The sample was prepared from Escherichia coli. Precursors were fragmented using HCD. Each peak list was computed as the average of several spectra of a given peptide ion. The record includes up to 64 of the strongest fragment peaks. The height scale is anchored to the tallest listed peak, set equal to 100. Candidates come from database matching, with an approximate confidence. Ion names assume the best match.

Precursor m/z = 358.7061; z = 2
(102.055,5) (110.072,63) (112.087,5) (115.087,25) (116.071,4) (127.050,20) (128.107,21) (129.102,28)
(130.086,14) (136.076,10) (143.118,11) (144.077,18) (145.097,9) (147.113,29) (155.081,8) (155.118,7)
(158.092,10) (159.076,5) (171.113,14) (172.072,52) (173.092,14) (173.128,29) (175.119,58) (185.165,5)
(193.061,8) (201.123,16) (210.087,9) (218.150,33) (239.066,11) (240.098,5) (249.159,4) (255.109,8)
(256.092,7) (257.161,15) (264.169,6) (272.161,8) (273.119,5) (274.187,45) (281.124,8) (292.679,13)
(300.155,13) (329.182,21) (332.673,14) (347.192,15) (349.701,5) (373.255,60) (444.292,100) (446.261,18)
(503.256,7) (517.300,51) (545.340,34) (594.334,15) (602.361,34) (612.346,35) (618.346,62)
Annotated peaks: 175.119 y1 +R, 274.187 y2 +V, 373.255 y3 +V, 444.292 y4 +A, 545.340 y5 +T, 602.361 y6 +G, 172.072 b2 +NG, 273.119 b3 +T, 158.092 y1-NH3, 257.161 y2-NH3, 264.169 y5-H2O²⁺, 292.679 y6-H2O²⁺, 255.109 b3-H2O, 256.092 b3-NH3, 144.077 a2, 349.701 prec-H2O²⁺, 143.118 int AV-CO, 145.097 int TA-CO, 155.081 int TA-H2O, 159.076 int GT, 171.113 int AV, 173.092 int TA, 272.161 int TAV, 329.182 int GTAV, 112.087 R-NH3 immonium
Likeliest peptide: NGTAVVR
Confidence: very strong
Formula: C29H53N11O10; Calculated monoisotopic mass: 715.3977 Da; Matched intensity: 49%; Bond coverage: 6 of 6; Residues whose order the peaks leave open: none